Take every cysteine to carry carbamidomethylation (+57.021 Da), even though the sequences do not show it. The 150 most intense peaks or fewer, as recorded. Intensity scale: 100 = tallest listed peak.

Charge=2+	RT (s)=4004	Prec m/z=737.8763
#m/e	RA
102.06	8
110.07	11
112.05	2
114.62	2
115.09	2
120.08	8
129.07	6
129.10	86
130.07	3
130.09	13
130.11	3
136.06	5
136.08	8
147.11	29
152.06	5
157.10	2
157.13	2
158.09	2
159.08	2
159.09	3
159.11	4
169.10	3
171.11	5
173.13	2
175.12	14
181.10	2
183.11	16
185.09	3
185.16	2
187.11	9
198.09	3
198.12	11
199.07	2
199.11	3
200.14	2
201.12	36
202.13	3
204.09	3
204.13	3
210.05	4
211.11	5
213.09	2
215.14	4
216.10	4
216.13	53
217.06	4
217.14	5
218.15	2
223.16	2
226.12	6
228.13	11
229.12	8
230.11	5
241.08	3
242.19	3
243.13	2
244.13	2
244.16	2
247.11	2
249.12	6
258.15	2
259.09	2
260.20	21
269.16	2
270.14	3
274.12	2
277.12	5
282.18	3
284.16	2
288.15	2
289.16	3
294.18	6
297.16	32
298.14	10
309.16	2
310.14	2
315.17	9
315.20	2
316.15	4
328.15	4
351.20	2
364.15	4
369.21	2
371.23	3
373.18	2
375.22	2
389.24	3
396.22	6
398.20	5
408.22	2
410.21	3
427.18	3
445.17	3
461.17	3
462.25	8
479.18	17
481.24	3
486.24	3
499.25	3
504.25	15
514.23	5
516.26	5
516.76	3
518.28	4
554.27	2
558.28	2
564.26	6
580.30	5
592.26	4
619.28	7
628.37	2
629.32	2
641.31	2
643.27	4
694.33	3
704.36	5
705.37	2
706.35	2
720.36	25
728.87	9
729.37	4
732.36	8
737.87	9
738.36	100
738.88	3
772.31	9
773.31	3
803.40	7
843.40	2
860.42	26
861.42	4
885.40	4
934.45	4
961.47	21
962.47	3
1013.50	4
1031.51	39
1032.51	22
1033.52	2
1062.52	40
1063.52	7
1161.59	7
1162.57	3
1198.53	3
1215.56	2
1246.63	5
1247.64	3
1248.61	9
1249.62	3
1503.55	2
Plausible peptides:
* EVSKPTEWEEIK (99%)
Error: +2.0 ppm
Explained intensity: 35%
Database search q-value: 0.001
Measured neutral mass: 1473.738 Da
Residues whose order the peaks leave open: E1-V2, T6-E7
Identified fragments: 147.11 -> y1, 260.20 -> y2, 389.24 -> y3, 518.28 -> y4, 704.36 -> y5, 934.45 -> y7, 1031.51 -> y8, 516.26 -> y8++, 580.30 -> y9++, 1246.63 -> y10, 229.12 -> b2, 316.15 -> b3, 1215.56 -> b10, 129.10 -> y1-H2O, 130.09 -> y1-NH3, 242.19 -> y2-H2O, 371.23 -> y3-H2O, 1013.50 -> y8-H2O, 211.11 -> b2-H2O, 298.14 -> b3-H2O, 1198.53 -> b10-NH3, 102.06 -> a1, 201.12 -> a2, 288.15 -> a3, 728.87 -> prec-H2O++, 737.87 -> prec++, 310.14 -> PTE-H2O internal, 315.20 -> VSK internal, 328.15 -> PTE internal, 445.17 -> EWE internal, 514.23 -> PTEW internal, 772.31 -> PTEWEE internal, 159.09 -> Imm-W, 130.11 -> y1-H2O iso1, 202.13 -> a2 iso1, 516.76 -> y8++ iso1, 705.37 -> y5 iso1, 729.37 -> prec-H2O++ iso1, 773.31 -> PTEWEE internal iso1, 1032.51 -> y8 iso1, 1033.52 -> y8 iso2, 1247.64 -> y10 iso1

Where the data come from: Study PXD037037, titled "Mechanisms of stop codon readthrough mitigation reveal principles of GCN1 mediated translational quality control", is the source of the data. The study covers Caenorhabditis elegans and Homo sapiens. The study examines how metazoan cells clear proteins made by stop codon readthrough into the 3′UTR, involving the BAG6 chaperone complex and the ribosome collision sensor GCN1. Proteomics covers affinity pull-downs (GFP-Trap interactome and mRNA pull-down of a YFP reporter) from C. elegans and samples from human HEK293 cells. Digestion was done with trypsin. Spectra from Q Exactive HF, fragmentation method HCD.